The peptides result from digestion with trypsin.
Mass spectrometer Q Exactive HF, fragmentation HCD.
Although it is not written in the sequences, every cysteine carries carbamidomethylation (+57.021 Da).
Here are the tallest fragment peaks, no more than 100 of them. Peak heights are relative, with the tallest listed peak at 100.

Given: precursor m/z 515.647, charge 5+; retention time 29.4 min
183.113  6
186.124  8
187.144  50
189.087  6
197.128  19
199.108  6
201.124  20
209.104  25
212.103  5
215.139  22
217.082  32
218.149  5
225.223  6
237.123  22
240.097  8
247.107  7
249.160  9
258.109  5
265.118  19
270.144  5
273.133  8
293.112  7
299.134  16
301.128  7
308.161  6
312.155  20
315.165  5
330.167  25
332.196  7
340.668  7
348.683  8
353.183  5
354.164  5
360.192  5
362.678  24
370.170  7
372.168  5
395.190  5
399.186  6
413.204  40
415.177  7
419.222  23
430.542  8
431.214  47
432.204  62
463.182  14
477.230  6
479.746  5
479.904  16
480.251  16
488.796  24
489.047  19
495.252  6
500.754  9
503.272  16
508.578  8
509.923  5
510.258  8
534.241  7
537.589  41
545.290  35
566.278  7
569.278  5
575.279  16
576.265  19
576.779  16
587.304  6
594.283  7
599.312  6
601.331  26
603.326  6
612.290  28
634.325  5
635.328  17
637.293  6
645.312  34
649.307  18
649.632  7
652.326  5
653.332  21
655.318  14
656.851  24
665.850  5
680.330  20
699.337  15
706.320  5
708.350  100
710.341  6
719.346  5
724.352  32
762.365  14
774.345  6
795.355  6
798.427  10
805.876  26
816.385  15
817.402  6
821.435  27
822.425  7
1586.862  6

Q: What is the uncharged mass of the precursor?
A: Result 2573.199 Da; calc: (m/z − 1.00728) × 5.

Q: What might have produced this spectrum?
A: TDLTYEQLSSFHAQHYHPSNAK
Confidence: 99%

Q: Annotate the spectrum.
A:
ion	m/z
y2 +AK	218.15
y3 +N	332.20
y4 +S	419.22
y6 +HP	653.33
y7 +Y	816.39
y8 2+ +H	477.23
y10 2+ +AQ	576.78
y11 2+ +H	645.31
y11 3+	430.54
y13 2+ +SF	762.37
y13 3+	508.58
y14 2+ +S	805.88
y14 3+	537.59
y15 3+ +L	575.28
b2 +TD	217.08
b3 +L	330.17
b4 +T	431.21
b5 +Y	594.28
b18 3+	719.35
y2-NH3	201.12
y3-NH3	315.17
y6-H2O	635.33
y12-NH3 2+	710.34
b3-H2O	312.16
b4-H2O	413.20
b5-H2O	576.27
a2	189.09
a5	566.28
PSN internal	299.13
PSNA internal	370.17
SFH internal	372.17

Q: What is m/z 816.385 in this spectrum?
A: The identity of the m/z 816.385 peak is y7: the last 7 residues (YHPSNAK), charge 1+.

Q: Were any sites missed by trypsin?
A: No site was missed.

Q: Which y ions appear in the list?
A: y2, y3, y4, y6, y7, y8, y10, y11, y13, y14 and y15.